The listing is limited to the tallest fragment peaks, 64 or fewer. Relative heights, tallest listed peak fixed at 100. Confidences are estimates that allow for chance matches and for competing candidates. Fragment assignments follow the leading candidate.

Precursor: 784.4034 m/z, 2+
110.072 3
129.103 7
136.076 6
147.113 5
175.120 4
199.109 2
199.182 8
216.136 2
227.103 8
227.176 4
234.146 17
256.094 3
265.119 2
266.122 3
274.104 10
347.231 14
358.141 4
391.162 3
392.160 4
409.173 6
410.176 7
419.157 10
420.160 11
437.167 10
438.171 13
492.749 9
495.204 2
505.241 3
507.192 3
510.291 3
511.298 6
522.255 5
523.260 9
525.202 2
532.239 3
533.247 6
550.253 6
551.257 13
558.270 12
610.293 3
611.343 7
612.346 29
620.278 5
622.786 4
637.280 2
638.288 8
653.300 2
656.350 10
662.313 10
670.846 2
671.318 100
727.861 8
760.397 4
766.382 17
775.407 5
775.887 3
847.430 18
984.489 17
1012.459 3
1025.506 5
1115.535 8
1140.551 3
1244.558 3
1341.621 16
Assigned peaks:
175.120	y1+
760.397	y6+
847.430	y7+
984.489	y8+
492.749	y8++
1115.535	y9+
558.270	y9++
622.786	y10++
1341.621	y11+
671.318	y11++
727.861	y12++
227.176	b2+
662.313	y11-H2O++
199.182	a2+
775.887	precursor-NH3++
199.109	internal PE-CO
227.103	internal PE
495.204	internal PEMH
110.072	imm. H
ID: LLPEMHSENTQLR
Estimated confidence: very high
Mods: none; Elemental formula: C66H110N20O22S; Monoisotopic mass: 1566.7824 Da; Error: +6.3 ppm; Explained intensity: 44%; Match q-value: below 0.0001

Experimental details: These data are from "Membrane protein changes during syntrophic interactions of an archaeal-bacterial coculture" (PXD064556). Species in the dataset: Nitratidesulfovibrio vulgaris str. Hildenborough and Methanococcus maripaludis S2. Enzyme used for proteolysis: trypsin. Measured on Orbitrap Exploris 480 (HCD).